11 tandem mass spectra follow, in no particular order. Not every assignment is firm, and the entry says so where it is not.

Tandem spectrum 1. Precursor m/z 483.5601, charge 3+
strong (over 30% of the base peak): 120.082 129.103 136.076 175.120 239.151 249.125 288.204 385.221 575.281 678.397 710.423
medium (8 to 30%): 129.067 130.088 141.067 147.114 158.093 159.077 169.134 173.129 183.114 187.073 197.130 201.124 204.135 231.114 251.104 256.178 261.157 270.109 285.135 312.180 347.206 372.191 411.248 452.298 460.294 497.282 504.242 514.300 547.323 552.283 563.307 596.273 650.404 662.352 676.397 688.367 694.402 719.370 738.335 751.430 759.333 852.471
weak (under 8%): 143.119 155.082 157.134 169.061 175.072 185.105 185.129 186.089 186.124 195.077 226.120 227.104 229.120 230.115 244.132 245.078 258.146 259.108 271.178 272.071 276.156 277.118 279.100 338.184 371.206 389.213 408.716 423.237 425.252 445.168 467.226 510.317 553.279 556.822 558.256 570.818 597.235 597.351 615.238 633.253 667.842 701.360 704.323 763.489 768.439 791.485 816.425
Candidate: FHC[Carbamidomethyl]STPGDSLTAR [99%]
Monoisotopic mass: 1447.6514 Da
Explained intensity: 15%
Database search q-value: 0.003
Termini: one end was not made by the enzyme
Interpreted peaks:
175.120  y1
347.206  y3
460.294  y4
547.323  y5
662.352  y6
719.370  y7
816.425  y8
408.716  y8 2+
285.135  b2
445.168  b3
633.253  b5
158.093  y1-NH3
701.360  y7-H2O
615.238  b5-H2O
120.082  F immonium

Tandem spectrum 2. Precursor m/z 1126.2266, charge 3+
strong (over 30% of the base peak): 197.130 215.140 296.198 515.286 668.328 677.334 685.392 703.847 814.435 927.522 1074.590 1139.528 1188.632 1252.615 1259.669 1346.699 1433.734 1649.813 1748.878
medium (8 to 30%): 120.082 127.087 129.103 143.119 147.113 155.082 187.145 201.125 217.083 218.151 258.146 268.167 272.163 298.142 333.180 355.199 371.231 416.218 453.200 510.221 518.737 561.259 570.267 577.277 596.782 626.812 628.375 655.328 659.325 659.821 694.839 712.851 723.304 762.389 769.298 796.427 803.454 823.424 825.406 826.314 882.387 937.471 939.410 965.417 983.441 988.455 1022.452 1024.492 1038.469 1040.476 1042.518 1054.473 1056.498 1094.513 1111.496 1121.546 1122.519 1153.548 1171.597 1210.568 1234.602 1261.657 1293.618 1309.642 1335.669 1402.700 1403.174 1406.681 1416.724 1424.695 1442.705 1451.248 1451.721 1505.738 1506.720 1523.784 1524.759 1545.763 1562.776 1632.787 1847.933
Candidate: LTVGPPEENSDITAVVSESSANFIEGLVM[Carbamidomethyl]DAK [25%] / LTVGPPEENSDITAVVSESSANFIE[Carbamidomethyl]GLVMDAK [10%]
Same sequence; the site is what is uncertain.
Interpreted peaks, assuming the first:
147.113  y1
218.151  y2
333.180  y3
1451.721  y13
1406.681  y26 2+
215.140  b2
371.231  b4
823.424  b8
937.471  b9
1024.492  b10
1139.528  b11
1252.615  b12
1424.695  b14
1523.784  b15
129.103  y1-H2O
201.125  y2-NH3
1346.699  y12-H2O
1433.734  y13-H2O
1649.813  y15-H2O
825.406  y15-H2O 2+
197.130  b2-H2O
296.198  b3-H2O
1122.519  b11-NH3
1234.602  b12-H2O
1335.669  b13-H2O
1505.738  b15-H2O
1506.720  b15-NH3
187.145  a2
258.146  TVG internal
272.163  TAV internal
355.199  TVGP internal
453.200  PPEE internal
120.082  F immonium

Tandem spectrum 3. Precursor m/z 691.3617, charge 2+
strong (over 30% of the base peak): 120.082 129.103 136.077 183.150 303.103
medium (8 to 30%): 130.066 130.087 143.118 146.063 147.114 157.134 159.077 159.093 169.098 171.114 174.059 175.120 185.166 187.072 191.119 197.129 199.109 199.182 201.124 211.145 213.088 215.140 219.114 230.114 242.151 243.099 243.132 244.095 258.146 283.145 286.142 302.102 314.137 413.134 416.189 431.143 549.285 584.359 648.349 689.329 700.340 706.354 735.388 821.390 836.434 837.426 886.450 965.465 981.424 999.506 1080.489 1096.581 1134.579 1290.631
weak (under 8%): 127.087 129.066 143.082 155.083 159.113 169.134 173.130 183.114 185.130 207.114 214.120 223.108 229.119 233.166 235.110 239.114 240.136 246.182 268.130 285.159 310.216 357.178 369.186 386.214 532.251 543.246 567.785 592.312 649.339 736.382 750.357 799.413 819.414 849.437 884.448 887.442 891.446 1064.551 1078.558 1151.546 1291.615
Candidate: [Formyl]-LGSPLSWEHVTK [35%]
Interpreted peaks:
147.114  y1
799.413  y6
886.450  y7
1096.581  y9
592.312  y10 2+
199.109  b2
286.142  b3
1134.579  b10
567.785  b10 2+
129.103  y1-H2O
130.087  y1-NH3
268.130  b3-H2O
171.114  a2
258.146  a3
159.093  W immonium

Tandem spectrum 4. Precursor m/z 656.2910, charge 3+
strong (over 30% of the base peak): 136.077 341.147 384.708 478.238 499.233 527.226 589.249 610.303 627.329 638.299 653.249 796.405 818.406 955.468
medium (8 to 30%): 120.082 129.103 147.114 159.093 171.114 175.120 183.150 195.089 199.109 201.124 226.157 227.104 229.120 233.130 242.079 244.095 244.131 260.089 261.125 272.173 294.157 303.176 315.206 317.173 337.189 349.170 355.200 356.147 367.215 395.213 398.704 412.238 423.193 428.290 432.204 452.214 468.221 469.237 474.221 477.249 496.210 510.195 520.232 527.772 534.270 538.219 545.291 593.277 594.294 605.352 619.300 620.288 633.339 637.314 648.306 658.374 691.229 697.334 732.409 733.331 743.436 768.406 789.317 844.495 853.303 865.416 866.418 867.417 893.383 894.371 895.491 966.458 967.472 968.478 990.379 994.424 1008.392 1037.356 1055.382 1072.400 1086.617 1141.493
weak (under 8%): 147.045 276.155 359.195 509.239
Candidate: YPIEHGVVSNW[Dioxidation]DDM[Oxidation]EK [85%]
Monoisotopic mass: 1965.8415 Da
Explained intensity: 24%
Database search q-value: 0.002
Interpreted peaks:
147.114  y1
276.155  y2
423.193  y3
538.219  y4
653.249  y5
1072.400  y8
261.125  b2
697.334  b6
349.170  b6 2+
796.405  b7
398.704  b7 2+
129.103  y1-H2O
359.195  y3-CH4SO
474.221  y4-CH4SO
589.249  y5-CH4SO
853.303  y6-H2O
1008.392  y8-CH4SO
1055.382  y8-NH3
893.383  y15-H2O 2+
233.130  a2
768.406  a7
136.077  Y immonium
159.093  W immonium

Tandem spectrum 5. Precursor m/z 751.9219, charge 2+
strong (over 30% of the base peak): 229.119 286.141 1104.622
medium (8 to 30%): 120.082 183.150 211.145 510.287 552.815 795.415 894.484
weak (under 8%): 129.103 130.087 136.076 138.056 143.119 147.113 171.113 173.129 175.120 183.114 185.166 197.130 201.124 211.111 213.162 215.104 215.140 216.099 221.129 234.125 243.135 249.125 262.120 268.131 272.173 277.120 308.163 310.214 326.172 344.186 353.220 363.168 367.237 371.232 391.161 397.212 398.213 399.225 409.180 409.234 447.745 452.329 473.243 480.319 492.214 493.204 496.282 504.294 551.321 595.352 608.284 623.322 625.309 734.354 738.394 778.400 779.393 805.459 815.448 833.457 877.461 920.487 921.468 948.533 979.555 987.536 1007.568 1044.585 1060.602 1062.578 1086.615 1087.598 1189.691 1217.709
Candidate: [Formyl]-SLGIPLVGLDTHPR [75%] / S[Formyl]LGIPLVGLDTHPR [15%]
Same sequence; the site is what is uncertain.
Interpreted peaks, assuming the first:
175.120  y1
272.173  y2
409.234  y3
510.287  y4
625.309  y5
738.394  y6
795.415  y7
398.213  y7 2+
894.484  y8
447.745  y8 2+
1007.568  y9
1104.622  y10
552.815  y10 2+
1217.709  y11
229.119  b2
286.141  b3
399.225  b4
496.282  b5
608.284  y5-NH3
877.461  y8-NH3
1086.615  y10-H2O
1087.598  y10-NH3
211.111  b2-H2O
268.131  b3-H2O
201.124  a2
371.232  a4
143.119  LG-CO internal
171.113  LG internal
183.150  IP-CO internal
185.166  LV-CO internal
211.145  IP internal
213.162  LV internal
310.214  PLV internal
367.237  PLVG internal
480.319  PLVGL internal
595.352  PLVGLD internal

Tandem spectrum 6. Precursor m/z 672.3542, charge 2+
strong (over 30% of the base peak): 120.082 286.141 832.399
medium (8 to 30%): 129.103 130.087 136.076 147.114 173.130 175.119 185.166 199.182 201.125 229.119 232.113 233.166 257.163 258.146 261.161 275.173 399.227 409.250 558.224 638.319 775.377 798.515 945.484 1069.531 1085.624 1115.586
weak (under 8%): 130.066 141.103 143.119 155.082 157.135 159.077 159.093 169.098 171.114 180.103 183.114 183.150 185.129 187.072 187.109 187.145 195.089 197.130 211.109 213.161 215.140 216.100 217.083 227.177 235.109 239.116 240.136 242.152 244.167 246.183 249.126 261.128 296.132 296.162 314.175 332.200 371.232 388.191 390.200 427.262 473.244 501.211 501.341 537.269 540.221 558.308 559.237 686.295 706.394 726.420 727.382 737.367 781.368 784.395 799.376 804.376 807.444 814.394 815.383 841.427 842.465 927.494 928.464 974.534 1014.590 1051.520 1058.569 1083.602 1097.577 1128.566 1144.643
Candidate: [Formyl]-SIGLIGHTFDQK [50%] / S[Formyl]IGLIGHTFDQK [35%]
Same sequence; the site is what is uncertain.
Interpreted peaks, assuming the first:
147.114  y1
275.173  y2
390.200  y3
537.269  y4
638.319  y5
775.377  y6
388.191  y6 2+
832.399  y7
945.484  y8
473.244  y8 2+
1058.569  y9
1115.586  y10
229.119  b2
286.141  b3
399.227  b4
706.394  b7
807.444  b8
1069.531  b10
129.103  y1-H2O
130.087  y1-NH3
257.163  y2-H2O
814.394  y7-H2O
815.383  y7-NH3
928.464  y8-NH3
1097.577  y10-H2O
211.109  b2-H2O
1051.520  b10-H2O
201.125  a2
258.146  a3
371.232  a4
143.119  IG-CO internal
171.114  IG internal
195.089  GH internal
199.182  LI-CO internal
227.177  LI internal
239.116  HT internal
249.126  TF internal
501.211  HTFD internal
120.082  F immonium

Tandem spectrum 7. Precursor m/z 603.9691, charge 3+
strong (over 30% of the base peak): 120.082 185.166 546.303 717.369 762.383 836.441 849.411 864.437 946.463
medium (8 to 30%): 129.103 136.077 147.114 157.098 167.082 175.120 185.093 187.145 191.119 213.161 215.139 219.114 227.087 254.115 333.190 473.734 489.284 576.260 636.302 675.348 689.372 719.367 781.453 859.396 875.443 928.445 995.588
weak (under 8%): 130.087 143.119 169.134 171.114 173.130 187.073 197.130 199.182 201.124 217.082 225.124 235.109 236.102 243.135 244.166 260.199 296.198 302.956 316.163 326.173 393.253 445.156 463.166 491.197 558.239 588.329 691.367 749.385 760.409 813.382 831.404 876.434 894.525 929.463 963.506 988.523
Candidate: M[Oxidation]PYT[Dehydrated]LLFPSSEGGVTGR [60%]
Interpreted peaks:
175.120  y1
333.190  y3
489.284  y5
546.303  y6
675.348  y7
762.383  y8
849.411  y9
946.463  y10
473.734  y10 2+
491.197  b4
717.369  b6
864.437  b7
316.163  y3-NH3
831.404  y9-H2O
928.445  y10-H2O
227.087  b2-H2O
689.372  a6
836.441  a7
129.103  GV-CO internal
157.098  GV internal
167.082  PS-H2O internal
169.134  T[Dehydrated]L-CO internal
173.130  VT-CO internal
185.093  PS internal
187.073  EG internal
197.130  T[Dehydrated]L internal
201.124  VT internal
217.082  SE internal
120.082  F immonium
136.077  Y immonium

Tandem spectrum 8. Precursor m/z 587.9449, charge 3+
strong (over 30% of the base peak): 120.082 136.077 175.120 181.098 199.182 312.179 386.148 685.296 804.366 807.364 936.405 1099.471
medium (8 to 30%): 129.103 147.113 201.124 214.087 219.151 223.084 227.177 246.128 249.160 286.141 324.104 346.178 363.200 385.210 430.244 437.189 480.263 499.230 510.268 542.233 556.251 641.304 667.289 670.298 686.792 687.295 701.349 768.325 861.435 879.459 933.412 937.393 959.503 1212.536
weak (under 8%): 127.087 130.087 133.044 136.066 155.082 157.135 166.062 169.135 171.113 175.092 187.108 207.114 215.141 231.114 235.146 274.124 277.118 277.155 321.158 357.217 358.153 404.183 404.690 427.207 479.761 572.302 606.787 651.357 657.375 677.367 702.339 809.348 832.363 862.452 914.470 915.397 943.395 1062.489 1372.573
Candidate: IIYC[Carbamidomethyl]LYEHC[Carbamidomethyl]FSTR [99%]
Monoisotopic mass: 1760.8014 Da
Explained intensity: 48%
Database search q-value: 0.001
Interpreted peaks:
175.120  y1
363.200  y3
510.268  y4
670.298  y5
807.364  y6
404.183  y6 2+
936.405  y7
1099.471  y8
1212.536  y9
606.787  y9 2+
1372.573  y10
686.792  y10 2+
768.325  y11 2+
227.177  b2
346.178  y3-NH3
199.182  a2
246.128  C[Carbamidomethyl]L-CO internal
249.160  IY-CO internal
274.124  C[Carbamidomethyl]L internal
277.155  IY internal
324.104  YC[Carbamidomethyl] internal
437.189  IYC[Carbamidomethyl] internal
120.082  F immonium
133.044  C(cam) immonium
136.077  Y immonium

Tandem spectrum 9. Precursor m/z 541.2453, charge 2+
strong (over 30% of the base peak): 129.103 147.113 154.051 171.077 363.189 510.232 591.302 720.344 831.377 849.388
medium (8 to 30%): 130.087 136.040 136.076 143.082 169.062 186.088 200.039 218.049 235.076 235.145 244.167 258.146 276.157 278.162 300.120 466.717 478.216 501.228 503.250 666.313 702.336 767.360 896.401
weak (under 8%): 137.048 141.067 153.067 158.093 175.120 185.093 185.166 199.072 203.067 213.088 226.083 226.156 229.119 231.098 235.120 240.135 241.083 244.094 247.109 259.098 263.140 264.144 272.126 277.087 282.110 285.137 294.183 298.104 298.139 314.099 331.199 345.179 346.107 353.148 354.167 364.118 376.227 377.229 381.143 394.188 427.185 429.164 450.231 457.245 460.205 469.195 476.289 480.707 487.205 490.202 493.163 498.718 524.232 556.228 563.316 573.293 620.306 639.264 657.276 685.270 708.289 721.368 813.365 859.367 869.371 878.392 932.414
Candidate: ANETYGS[Formyl]SPK [80%] / ANETYGSS[Formyl]PK [5%]
Same sequence; the site is what is uncertain.
Interpreted peaks, assuming the first:
147.113  y1
244.167  y2
331.199  y3
503.250  y5
666.313  y6
767.360  y7
896.401  y8
186.088  b2
129.103  y1-H2O
130.087  y1-NH3
226.156  y2-H2O
878.392  y8-H2O
169.062  b2-NH3
298.104  b3-NH3
158.093  a2
136.076  Y immonium

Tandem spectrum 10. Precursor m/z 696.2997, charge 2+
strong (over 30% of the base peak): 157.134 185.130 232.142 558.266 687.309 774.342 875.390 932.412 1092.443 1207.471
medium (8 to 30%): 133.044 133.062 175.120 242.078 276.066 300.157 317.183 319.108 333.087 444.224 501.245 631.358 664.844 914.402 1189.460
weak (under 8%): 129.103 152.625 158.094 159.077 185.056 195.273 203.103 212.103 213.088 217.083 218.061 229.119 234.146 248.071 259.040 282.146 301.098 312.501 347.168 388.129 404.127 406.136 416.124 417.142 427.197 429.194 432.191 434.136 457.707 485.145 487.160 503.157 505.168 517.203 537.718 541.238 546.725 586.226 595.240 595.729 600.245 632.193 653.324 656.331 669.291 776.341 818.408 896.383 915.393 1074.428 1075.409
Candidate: AIDC[Carbamidomethyl]GTSEGGPN[Deamidated]GR [99%]
Monoisotopic mass: 1390.5783 Da
Explained intensity: 86%
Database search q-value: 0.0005
Interpreted peaks:
175.120  y1
232.142  y2
347.168  y3
444.224  y4
501.245  y5
558.266  y6
687.309  y7
774.342  y8
875.390  y9
932.412  y10
1092.443  y11
546.725  y11 2+
1207.471  y12
185.130  b2
300.157  b3
158.094  y1-NH3
427.197  y4-NH3
541.238  y6-NH3
429.194  y9-H2O 2+
914.402  y10-H2O
915.393  y10-NH3
457.707  y10-H2O 2+
1074.428  y11-H2O
1075.409  y11-NH3
537.718  y11-H2O 2+
1189.460  y12-H2O
595.240  y12-H2O 2+
595.729  y12-NH3 2+
282.146  b3-H2O
600.245  b6-H2O
157.134  a2
159.077  GT internal
212.103  GGP internal
213.088  PN[Deamidated] internal
217.083  SE internal
218.061  C[Carbamidomethyl]G internal
229.119  ID internal
248.071  DC[Carbamidomethyl]-CO internal
276.066  DC[Carbamidomethyl] internal
301.098  C[Carbamidomethyl]GT-H2O internal
319.108  C[Carbamidomethyl]GT internal
333.087  DC[Carbamidomethyl]G internal
434.136  DC[Carbamidomethyl]GT internal
133.044  C(cam) immonium

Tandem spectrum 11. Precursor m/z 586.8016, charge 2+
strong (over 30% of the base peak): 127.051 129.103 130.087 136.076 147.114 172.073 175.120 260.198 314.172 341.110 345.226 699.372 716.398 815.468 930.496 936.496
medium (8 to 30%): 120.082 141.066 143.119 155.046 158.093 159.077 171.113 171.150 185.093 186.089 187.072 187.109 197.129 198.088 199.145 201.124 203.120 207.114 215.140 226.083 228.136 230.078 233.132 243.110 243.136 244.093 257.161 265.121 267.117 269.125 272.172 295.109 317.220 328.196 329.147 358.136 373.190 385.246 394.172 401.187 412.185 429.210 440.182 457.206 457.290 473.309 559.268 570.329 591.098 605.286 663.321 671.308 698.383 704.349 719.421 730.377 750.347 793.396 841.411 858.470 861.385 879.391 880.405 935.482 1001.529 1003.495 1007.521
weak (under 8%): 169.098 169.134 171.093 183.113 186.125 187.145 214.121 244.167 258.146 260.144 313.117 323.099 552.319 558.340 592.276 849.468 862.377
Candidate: GNADVQN[Deamidated]NVLK [90%]
Monoisotopic mass: 1171.5833 Da
Explained intensity: 39%
Interpreted peaks:
147.114  y1
260.198  y2
473.309  y4
716.398  y6
815.468  y7
930.496  y8
1001.529  y9
172.073  b2
243.110  b3
358.136  b4
457.206  b5
129.103  y1-H2O
130.087  y1-NH3
699.372  y6-NH3
155.046  b2-NH3
226.083  b3-NH3
341.110  b4-NH3
440.182  b5-NH3
429.210  a5
329.147  N[Deamidated]NV internal

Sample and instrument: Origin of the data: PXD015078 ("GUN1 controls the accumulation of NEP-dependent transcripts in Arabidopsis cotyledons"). The specimen is from Arabidopsis thaliana. The protease used was trypsin. Acquisition instrument: Q Exactive.